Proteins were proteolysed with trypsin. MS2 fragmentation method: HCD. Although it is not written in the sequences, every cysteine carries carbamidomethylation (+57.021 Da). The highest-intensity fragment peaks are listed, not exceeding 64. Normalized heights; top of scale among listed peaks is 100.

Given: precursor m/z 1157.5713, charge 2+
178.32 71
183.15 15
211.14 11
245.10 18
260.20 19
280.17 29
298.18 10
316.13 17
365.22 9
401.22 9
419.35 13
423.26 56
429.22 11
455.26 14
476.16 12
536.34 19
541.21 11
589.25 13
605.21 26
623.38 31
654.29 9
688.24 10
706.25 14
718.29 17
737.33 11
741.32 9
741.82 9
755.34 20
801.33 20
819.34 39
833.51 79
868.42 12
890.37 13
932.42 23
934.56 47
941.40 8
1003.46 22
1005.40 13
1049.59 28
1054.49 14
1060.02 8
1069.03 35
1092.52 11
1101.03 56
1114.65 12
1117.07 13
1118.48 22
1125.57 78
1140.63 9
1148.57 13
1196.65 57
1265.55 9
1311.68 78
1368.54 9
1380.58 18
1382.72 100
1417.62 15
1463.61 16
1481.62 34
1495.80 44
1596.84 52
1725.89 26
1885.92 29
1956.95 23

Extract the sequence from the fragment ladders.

The precursor sits at m/z 1157.5713 with charge 2+, so the neutral mass is 2313.128 Da.

In the y series, reading runs from the C-terminus and begins at water plus a proton (19.018):
y2 260.20: +241.18 = possibly K + L/I
y3 423.26: +163.06 = Y
y4 536.34: +113.08 = L/I
y5 623.38: +87.04 = S
y7 833.51: +210.13 = possibly L/I + P
y8 934.56: +101.05 = T
y9 1049.59: +115.03 = D
y10 1196.65: +147.06 = F
y11 1311.68: +115.03 = D
y12 1382.72: +71.04 = A
y13 1495.80: +113.08 = L/I
y14 1596.84: +101.04 = T
y15 1725.89: +129.05 = E
y16 1885.92: +160.03 = C(+57.02)
y17 1956.95: +71.03 = A
Final y -> MH+: 357.19 = a gap, left open

b ladder, read from the N-terminal end, beginning with a proton (1.007):
b2 211.14: +210.13 = possibly L/I + P
b4 429.22: +218.08 = possibly A + M(+15.99), or M + S
b5 589.25: +160.03 = C(+57.02)
b6 718.29: +129.04 = E
b7 819.34: +101.05 = T
b8 932.42: +113.08 = L/I
b9 1003.46: +71.04 = A
b10 1118.48: +115.02 = D
b11 1265.55: +147.07 = F
b12 1380.58: +115.03 = D
b13 1481.62: +101.04 = T

Given the precursor mass, the b ion at 211.14 and the y ion at 1956.95 break bonds that are 147.05 apart: M(+15.99)

Putting the steps together: <210.13>M(ox)ACETLADFDT<210.13>SLY<241.18>. This is not a full sequence. I and L are not distinguished.

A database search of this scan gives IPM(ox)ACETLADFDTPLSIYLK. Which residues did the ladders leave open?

210.13: IP, 210.137 by calculation
210.13: PL, 210.137 by calculation
241.18: LK, 241.179 by calculation
Total: 2313.127 Da calculated, 2313.128 Da from the precursor.

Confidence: very strong, 99%
Assigned peaks: 183.15 [a2]; 211.14 [b2]; 245.10 [int PM(ox)]; 260.20 [y2]; 280.17 [int PLS-H2O]; 298.18 [int PLS]; 316.13 [int PM(ox)A]; 365.22 [b4-CH4SO]; 401.22 [a4]; 423.26 [y3]; 429.22 [b4]; 476.16 [int PM(ox)AC]; 536.34 [y4]; 589.25 [b5]; 605.21 [int PM(ox)ACE]; 623.38 [y5]; 654.29 [b6-CH4SO]; 706.25 [int PM(ox)ACET]; 718.29 [b6]; 755.34 [b7-CH4SO]; 801.33 [b7-H2O]; 819.34 [b7]; 833.51 [y7]; 868.42 [b8-CH4SO]; 932.42 [b8]; 934.56 [y8]; 1003.46 [b9]; 1049.59 [y9]; 1054.49 [b10-CH4SO]; 1069.03 [y19-CH4SO^2]; 1092.52 [y19-NH3^2]; 1101.03 [y19^2]; 1118.48 [b10]; 1125.57 [parent-CH4SO^2]; 1148.57 [parent-H2O^2]; 1196.65 [y10]; 1265.55 [b11]; 1311.68 [y11]; 1380.58 [b12]; 1382.72 [y12]; 1417.62 [b13-CH4SO]; 1463.61 [b13-H2O]; 1481.62 [b13]; 1495.80 [y13]; 1596.84 [y14]; 1725.89 [y15]; 1885.92 [y16]; 1956.95 [y17]